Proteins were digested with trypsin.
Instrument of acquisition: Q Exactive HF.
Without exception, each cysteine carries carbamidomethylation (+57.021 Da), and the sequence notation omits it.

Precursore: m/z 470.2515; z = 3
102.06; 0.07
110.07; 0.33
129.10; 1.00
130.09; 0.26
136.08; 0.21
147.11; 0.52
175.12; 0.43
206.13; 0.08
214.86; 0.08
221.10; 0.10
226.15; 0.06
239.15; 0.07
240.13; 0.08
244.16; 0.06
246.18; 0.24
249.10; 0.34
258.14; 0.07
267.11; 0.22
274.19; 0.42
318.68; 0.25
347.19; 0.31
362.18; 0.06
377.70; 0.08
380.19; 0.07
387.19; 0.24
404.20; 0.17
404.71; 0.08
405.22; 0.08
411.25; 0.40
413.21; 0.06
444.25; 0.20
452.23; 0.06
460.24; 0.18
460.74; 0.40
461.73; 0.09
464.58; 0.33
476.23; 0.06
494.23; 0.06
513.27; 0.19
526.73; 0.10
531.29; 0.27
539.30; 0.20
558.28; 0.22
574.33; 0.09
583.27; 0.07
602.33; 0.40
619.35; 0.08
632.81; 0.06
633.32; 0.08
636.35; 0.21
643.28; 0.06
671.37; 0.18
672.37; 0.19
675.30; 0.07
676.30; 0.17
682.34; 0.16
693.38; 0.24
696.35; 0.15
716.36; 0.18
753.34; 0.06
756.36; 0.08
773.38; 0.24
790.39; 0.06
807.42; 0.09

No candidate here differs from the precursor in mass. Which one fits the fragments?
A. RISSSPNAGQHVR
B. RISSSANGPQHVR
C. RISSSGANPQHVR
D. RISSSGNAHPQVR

Choose B, RISSSANGPQHVR.

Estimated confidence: very high
Fragment ions: y1 175.12 | y2 274.19 | y3 411.25 | b6 602.33 | imm(H) 110.07 | prec-NH3³⁺ 464.58 | y6²⁺ 347.19 | b5 531.29 | y5²⁺ 318.68 | y6 693.38 | b8 773.38 | y5 636.35 | y4 539.30 | b4 444.25 | b5-H2O 513.27 | b7 716.36 | a6 574.33 | y7 807.42 | b8-NH3 756.36 | y3²⁺ 206.13 | y7-NH3 790.39